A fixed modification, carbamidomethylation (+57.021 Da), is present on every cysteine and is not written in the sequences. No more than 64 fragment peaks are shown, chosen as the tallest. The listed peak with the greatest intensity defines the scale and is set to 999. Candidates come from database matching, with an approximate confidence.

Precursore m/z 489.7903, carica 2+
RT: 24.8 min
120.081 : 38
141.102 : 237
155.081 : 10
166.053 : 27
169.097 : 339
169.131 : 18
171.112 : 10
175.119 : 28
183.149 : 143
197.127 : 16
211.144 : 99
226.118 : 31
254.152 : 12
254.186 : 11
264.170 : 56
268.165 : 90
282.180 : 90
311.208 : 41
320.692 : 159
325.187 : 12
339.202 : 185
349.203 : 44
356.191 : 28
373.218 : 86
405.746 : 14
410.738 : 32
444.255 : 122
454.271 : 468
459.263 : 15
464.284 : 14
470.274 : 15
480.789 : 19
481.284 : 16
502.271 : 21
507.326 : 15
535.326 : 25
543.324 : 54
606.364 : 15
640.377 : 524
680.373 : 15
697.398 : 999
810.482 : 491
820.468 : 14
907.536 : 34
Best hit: APLGPVAPTR, almost certain, 99%
Modifications: none; Chemical formula: C44H75N13O12; Calculated monoisotopic mass: 977.5658 Da; Share of listed intensity explained: 96%; Precursor neutral mass: 977.566 Da
Peak assignments: 141.10: a2 | 155.08: int. GP | 169.10: b2 | 169.13: int. PV-CO | 171.11: int. LG | 175.12: y1 | 183.15: int. PL-CO | 197.13: int. PV | 211.14: int. PL | 254.15: int. GPV | 254.19: a3 | 264.17: b3-H2O | 268.17: int. PLG | 282.18: b3 | 311.21: a4 | 320.69: y6++ | 325.19: int. GPVA | 339.20: b4 | 349.20: y7++ | 356.19: y3-NH3 | 373.22: y3 | 405.75: y8++ | 444.26: y4 | 454.27: y9++ | 464.28: int. PLGPV | 480.79: precursor-H2O++ | 481.28: precursor-H2O++ isotope | 507.33: a6 | 535.33: b6 | 543.32: y5 | 606.36: b7 | 640.38: y6 | 680.37: y7-NH3 | 697.40: y7 | 810.48: y8 | 907.54: y9

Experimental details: The sample: run type: standard; material: synthetic tryptic peptide pool. Spectra were recorded on Orbitrap Fusion ETD using HCD fragmentation. No biological sample was used; the peptides were synthesised.